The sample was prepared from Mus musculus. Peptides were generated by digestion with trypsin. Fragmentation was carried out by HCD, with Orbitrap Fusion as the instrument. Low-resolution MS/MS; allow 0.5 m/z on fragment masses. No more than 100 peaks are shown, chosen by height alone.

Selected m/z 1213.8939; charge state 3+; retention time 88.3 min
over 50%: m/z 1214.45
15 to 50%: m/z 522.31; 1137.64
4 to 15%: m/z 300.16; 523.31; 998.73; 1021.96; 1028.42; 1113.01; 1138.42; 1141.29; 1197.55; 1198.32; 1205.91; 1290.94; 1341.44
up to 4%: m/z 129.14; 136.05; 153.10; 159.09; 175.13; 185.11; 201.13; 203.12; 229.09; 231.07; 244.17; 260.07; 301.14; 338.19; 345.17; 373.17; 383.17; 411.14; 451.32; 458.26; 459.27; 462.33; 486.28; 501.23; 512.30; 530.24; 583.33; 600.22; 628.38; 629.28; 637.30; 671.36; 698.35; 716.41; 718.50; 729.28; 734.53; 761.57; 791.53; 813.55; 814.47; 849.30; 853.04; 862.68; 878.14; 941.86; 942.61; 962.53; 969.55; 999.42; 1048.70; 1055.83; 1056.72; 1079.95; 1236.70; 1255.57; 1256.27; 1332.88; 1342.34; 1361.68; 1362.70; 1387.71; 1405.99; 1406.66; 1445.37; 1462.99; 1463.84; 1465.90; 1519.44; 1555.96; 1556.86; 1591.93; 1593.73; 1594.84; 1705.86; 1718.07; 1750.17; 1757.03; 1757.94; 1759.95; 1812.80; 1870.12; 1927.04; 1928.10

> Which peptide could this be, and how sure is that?
- TEPMAWNETADLGLDIGAQGEALGYRQDDPSYR (99%)

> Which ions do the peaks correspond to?
m/z 136.05: Y immonium
m/z 159.09: W immonium
m/z 175.13: y1
m/z 203.12: a2
m/z 231.07: b2
m/z 300.16: a3
m/z 338.19: y2
m/z 459.27: b4
m/z 512.30: b5-H2O
m/z 522.31: y4
m/z 523.31: y4+i
m/z 530.24: b5
m/z 637.30: y5
m/z 698.35: b6-H2O
m/z 716.41: b6
m/z 878.14: y15(2+)
m/z 941.86: y17(2+)
m/z 1113.01: y20(2+)
m/z 1137.64: y31(3+)
m/z 1141.29: y21(2+)
m/z 1197.55: y22(2+)
m/z 1255.57: y23(2+)
m/z 1290.94: y24(2+)
m/z 1341.44: y25(2+) or b12-H2O
m/z 1405.99: y26(2+)
m/z 1462.99: y27(2+)
m/z 1555.96: y28(2+)